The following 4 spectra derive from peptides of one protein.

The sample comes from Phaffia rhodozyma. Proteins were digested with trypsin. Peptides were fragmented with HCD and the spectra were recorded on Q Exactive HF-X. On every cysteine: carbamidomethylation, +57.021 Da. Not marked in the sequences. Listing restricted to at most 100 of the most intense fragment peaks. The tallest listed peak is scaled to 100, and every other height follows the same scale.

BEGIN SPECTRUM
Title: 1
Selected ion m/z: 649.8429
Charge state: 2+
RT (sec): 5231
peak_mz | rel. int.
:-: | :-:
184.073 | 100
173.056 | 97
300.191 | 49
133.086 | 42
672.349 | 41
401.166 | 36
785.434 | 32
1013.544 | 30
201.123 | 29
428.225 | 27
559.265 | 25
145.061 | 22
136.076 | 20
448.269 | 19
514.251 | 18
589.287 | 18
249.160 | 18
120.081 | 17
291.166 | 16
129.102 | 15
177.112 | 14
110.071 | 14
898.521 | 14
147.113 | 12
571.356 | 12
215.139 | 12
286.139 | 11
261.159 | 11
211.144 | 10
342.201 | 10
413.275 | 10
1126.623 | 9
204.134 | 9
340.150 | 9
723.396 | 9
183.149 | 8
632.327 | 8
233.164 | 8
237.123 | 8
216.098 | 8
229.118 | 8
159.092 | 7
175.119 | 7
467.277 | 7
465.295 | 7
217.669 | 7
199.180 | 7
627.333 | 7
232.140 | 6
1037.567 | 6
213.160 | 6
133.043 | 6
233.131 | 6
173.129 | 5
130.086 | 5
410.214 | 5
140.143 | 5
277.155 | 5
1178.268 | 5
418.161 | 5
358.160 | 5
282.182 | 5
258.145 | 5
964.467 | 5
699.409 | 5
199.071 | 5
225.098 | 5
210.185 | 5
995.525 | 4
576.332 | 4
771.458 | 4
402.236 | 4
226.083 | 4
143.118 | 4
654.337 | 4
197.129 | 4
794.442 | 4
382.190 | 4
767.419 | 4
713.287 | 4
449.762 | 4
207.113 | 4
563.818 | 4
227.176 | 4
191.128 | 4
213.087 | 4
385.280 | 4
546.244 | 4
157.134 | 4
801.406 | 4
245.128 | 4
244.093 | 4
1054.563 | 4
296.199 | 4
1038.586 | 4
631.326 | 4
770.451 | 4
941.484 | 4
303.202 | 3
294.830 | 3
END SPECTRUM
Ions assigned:
147.11	y1
204.13	y2
291.17	y3
428.23	y4
559.27	y5
672.35	y6
785.43	y7
898.52	y8
449.76	y8++
1013.54	y9
1126.62	y10
563.82	y10++
173.06	b1
286.14	b2
401.17	b3
514.25	b4
627.33	b5
129.10	y1-H2O
130.09	y1-NH3
410.21	y4-H2O
654.34	y6-H2O
767.42	y7-H2O
995.53	y9-H2O
145.06	a1
258.15	a2
342.20	int. IDL
382.19	int. LMH
110.07	H immonium
Top hit: [Carbamyl]-EIDLLLMHSGK [high]

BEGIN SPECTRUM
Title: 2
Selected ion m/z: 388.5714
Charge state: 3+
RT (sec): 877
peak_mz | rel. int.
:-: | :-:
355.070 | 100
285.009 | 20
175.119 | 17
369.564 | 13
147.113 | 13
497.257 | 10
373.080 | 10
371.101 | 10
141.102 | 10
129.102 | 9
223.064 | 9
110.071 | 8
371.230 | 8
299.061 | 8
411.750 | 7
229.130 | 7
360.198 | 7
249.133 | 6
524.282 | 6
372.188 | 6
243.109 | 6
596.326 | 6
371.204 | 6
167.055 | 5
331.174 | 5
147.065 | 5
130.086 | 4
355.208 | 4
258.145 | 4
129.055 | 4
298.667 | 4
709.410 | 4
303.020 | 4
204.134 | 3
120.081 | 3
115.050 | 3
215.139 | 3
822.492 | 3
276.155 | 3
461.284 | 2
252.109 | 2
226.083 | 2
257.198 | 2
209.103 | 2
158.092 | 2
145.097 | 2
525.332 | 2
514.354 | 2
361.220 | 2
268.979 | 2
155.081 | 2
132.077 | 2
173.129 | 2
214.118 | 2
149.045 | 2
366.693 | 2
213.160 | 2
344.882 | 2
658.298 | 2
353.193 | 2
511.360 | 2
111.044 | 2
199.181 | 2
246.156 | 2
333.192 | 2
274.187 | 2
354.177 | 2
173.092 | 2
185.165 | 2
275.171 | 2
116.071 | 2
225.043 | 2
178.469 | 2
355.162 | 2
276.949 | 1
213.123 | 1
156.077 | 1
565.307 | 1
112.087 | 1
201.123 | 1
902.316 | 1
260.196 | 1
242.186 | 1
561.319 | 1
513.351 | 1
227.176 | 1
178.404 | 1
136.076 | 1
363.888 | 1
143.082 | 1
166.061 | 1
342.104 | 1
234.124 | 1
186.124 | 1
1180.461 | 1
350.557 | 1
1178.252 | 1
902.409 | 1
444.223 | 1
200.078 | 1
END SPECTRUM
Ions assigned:
175.12	y1
246.16	y2
360.20	y3
497.26	y4
249.13	y4++
596.33	y5
298.67	y5++
709.41	y6
355.21	y6++
822.49	y7
411.75	y7++
461.28	y8++
158.09	y1-NH3
229.13	y2-NH3
110.07	H immonium
112.09	R-NH3 immonium
Top hit: K[GG]VLLVHNAR [very high]

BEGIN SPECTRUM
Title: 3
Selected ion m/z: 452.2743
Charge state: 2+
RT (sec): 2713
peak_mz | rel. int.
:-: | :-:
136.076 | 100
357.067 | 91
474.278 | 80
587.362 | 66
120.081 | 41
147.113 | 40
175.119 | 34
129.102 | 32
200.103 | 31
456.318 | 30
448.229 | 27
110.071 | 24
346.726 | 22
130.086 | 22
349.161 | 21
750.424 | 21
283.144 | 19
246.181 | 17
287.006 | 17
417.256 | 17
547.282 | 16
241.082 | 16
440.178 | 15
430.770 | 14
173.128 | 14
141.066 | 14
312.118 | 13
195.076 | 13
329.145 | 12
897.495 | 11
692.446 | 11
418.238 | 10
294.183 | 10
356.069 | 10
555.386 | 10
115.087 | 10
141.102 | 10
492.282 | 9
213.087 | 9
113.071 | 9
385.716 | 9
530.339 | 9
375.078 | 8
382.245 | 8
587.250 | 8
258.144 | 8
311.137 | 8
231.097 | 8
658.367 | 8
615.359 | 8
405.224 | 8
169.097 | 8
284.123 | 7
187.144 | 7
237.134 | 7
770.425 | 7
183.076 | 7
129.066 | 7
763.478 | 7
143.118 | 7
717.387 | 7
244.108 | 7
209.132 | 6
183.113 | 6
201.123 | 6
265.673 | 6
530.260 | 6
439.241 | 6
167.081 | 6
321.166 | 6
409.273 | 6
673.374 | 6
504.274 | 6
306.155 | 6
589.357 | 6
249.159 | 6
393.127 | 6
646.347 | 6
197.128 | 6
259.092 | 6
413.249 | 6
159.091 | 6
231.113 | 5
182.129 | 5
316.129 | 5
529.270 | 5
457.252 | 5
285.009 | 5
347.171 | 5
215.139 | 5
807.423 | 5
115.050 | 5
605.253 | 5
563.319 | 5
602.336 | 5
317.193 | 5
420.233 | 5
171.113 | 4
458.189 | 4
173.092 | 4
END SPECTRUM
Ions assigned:
147.11	y1
246.18	y2
456.32	y4
555.39	y5
692.45	y6
346.73	y6++
763.48	y7
382.25	y7++
141.07	b1
349.16	b3
448.23	b4
658.37	b6
129.10	y1-H2O
130.09	y1-NH3
113.07	a1
321.17	a3
420.23	a4
405.22	int. AHVP
110.07	H immonium
Top hit: [Carbamyl]-PAHVPIVK [high]

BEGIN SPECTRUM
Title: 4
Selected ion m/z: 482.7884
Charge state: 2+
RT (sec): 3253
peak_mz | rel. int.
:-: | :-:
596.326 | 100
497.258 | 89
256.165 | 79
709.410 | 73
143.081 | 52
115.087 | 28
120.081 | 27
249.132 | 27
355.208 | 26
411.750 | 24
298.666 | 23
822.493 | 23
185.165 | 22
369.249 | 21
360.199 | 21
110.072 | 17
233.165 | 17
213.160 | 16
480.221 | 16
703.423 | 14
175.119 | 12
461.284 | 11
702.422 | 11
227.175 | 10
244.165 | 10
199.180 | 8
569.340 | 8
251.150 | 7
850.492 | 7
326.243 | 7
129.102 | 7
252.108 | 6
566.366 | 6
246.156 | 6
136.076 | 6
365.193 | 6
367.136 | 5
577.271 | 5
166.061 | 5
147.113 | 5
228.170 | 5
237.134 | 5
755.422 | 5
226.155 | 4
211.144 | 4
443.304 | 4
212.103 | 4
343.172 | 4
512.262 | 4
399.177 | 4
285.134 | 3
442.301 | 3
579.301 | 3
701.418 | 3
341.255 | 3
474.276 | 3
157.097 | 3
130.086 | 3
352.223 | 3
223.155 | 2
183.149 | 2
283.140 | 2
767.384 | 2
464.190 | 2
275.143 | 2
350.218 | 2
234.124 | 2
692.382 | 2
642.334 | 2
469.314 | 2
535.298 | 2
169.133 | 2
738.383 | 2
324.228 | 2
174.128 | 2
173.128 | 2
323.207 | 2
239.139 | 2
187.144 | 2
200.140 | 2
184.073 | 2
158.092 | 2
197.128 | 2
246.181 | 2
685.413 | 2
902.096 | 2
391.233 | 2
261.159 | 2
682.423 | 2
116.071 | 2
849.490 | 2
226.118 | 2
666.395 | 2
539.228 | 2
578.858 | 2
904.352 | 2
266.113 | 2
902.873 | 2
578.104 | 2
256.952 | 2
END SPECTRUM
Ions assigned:
175.12	y1
246.16	y2
360.20	y3
497.26	y4
249.13	y4++
596.33	y5
298.67	y5++
709.41	y6
355.21	y6++
822.49	y7
411.75	y7++
143.08	b1
256.17	b2
369.25	b3
158.09	y1-NH3
343.17	y3-NH3
579.30	y5-NH3
692.38	y6-NH3
115.09	a1
228.17	a2
341.26	a3
474.28	precursor-NH3++
185.17	int. LV-CO
199.18	int. LL-CO
213.16	int. LV
227.18	int. LL
237.13	int. VH
252.11	int. HN
326.24	int. LLV
350.22	int. LVH
110.07	H immonium
Top hit: [Carbamyl]-VLLVHNAR [high]

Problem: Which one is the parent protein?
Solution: 60s ribosomal protein l32 (A0A0F7SUB6).

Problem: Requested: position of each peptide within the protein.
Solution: PAHVPIVK (2-9), KVLLVHNAR (70-78), VLLVHNAR (71-78), EIDLLLMHSGK (79-89).

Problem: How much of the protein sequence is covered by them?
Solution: 28 of 128 residues (22%).